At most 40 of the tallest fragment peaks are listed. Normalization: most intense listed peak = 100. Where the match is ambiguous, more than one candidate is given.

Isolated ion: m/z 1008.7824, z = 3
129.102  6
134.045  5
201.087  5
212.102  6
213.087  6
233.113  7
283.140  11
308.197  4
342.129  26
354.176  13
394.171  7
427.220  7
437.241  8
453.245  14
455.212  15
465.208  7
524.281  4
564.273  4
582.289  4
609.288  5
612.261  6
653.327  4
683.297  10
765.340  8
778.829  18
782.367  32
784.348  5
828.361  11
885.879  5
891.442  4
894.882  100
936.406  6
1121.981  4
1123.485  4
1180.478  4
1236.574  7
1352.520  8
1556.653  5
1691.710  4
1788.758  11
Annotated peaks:
* 134.045 = y1 +D
* 233.113 = y2 +V
* 936.406 = y8
* 1180.478 = y10 +ED
* 1352.520 = y12 +GD
* 1691.710 = y15 +PLE
* 1788.758 = y16 +P
* 894.882 = y16^2+
* 1121.981 = y20^2+
* 201.087 = b2 +AE
* 612.261 = b6
* 683.297 = b7 +A
* 782.367 = b8 +V
* 1123.485 = b11 +PDE
* 1236.574 = b12 +I
* 885.879 = y16-H2O^2+
* 765.340 = b8-NH3
* 212.102 = PN internal
* 213.087 = PD internal
* 283.140 = PNA internal
* 308.197 = IPP internal
* 342.129 = PDE internal
* 354.176 = PNAA internal
* 437.241 = EIPP internal
* 453.245 = PNAAV internal
* 455.212 = PDEI internal
* 609.288 = PPLEGD internal
Ranked matches: {"AEEPNAAVPDEIPPLEGDEDASRMEEVD": "90%"}
Formula: C125H194N32O53S
Calculated monoisotopic mass: 3023.3190 Da
Mass error: +2.1 ppm
Share of listed intensity explained: 80%
Bond coverage: 12 of 27
Species: Homo sapiens

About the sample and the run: Source species: Homo sapiens. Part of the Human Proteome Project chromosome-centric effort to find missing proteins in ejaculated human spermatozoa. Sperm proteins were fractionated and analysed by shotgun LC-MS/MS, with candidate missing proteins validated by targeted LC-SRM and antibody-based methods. Experimental condition: material: ejaculated spermatozoa. The peptide ions were fragmented by HCD.